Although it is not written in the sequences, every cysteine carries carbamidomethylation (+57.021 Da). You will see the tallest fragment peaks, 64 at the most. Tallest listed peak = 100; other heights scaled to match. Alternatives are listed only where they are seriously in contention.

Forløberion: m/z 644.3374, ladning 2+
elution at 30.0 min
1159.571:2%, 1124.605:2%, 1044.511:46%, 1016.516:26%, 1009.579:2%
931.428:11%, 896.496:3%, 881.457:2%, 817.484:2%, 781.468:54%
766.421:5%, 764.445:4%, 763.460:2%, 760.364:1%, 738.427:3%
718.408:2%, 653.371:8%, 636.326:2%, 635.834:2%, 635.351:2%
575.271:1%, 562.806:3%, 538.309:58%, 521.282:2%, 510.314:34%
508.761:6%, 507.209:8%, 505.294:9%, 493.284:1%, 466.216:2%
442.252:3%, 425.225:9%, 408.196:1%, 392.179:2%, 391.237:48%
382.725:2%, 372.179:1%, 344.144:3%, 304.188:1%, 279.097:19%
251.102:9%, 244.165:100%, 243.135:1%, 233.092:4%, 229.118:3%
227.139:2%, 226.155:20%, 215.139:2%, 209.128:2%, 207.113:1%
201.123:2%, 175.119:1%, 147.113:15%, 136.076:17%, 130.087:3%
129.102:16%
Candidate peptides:
1. YDIDPRNGIPK - very high, 99%
Mods: none; Monoisotopic mass: 1286.6619 Da; Precursor mass error: -1.3 ppm; Explained intensity: 84%
What each peak is: 129.10 y1-H2O | 130.09 y1-NH3 | 136.08 immonium Y | 147.11 y1 | 201.12 internal-DI-CO | 226.16 y2-H2O | 227.14 y2-NH3 | 229.12 internal-DI | 244.17 y2 | 251.10 a2 | 279.10 b2 | 344.14 internal-DID | 382.73 y7-NH3++ | 391.24 y7++ | 392.18 b3 | 425.23 internal-PRNG | 466.22 b8++ | 505.29 y9++ | 507.21 b4 | 538.31 internal-PRNGI | 562.81 y10++ | 760.36 b6 | 764.45 y7-NH3 | 781.47 y7 | 896.50 y8 | 931.43 b8 | 1009.58 y9 | 1016.52 a9 | 1044.51 b9 | 1124.61 y10

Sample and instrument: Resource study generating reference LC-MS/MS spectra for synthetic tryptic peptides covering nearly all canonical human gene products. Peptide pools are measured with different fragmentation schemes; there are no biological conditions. Recorded for this sample: run type: standard. The spectra were recorded with HCD fragmentation. Origin: chemical peptide synthesis.